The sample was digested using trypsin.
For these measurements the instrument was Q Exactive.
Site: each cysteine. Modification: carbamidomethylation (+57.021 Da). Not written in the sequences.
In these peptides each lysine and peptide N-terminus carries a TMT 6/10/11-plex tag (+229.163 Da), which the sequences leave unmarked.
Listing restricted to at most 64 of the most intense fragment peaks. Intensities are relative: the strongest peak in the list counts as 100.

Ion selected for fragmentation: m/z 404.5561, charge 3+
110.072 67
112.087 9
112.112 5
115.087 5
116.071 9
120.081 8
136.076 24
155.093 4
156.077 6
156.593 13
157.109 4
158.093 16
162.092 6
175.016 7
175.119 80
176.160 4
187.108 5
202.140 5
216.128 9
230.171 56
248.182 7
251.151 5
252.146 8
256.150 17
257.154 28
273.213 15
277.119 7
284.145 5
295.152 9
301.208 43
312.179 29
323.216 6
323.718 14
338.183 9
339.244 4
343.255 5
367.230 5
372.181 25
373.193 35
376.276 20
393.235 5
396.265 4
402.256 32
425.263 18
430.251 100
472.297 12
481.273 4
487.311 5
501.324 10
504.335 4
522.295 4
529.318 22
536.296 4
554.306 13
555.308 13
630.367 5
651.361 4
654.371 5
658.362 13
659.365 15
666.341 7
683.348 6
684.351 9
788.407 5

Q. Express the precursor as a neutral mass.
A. With 1.00728 as the proton mass, (m/z − 1.00728) × 3 = 1210.646 Da.

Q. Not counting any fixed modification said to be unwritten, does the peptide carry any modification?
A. No, nothing to report.

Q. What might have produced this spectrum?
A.
1. AEVEELHR, probability 99%

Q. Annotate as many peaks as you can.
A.
- b2, 430.251
- y1, 175.119
- immonium H, 110.072
- tag ion, 230.171
- b1, 301.208
- a2, 402.256
- y2, 312.179
- b3, 529.318
- y3, 425.263
- y1-NH3, 158.093
- a1, 273.213
- y2++, 156.593
- b4, 658.362
- y4, 554.306
- a3, 501.324
- y2-NH3, 295.152
- immonium R-NH3, 112.087
- y5, 683.348
- internal LH, 251.151
- a4, 630.367
- y1-H2O, 157.109
- y4-H2O, 536.296

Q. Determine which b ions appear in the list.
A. b1, b2, b3 and b4.

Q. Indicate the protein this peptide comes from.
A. ATP-dependent permease PDR12 (PDR12, Q02785), residues 1129 to 1136.

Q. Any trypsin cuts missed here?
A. It has none.